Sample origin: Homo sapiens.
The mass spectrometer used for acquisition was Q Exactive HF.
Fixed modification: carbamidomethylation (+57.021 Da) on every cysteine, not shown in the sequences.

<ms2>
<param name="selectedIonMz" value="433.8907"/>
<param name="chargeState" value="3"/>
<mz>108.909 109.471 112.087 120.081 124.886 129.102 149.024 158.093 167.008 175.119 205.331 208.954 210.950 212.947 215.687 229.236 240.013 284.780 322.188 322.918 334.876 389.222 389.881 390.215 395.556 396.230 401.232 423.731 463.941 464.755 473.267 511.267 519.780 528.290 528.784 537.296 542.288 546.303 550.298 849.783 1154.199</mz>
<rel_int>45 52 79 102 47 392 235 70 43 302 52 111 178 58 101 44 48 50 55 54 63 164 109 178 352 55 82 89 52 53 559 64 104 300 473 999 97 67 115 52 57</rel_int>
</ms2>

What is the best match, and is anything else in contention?
KQVS[+79.9663]ARDLFR
Conf.: confident, 99%

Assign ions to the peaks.
537.296 y9-H3PO4++, 473.267 y8-H3PO4++, 175.119 y1+, 389.222 y6++, 550.298 y4+, 120.081 b2-H2O++, 423.731 y7-H3PO4++, 401.232 prec-H3PO4+++, 112.087 Imm-R-NH3, 158.093 y1-NH3+, 322.188 y2+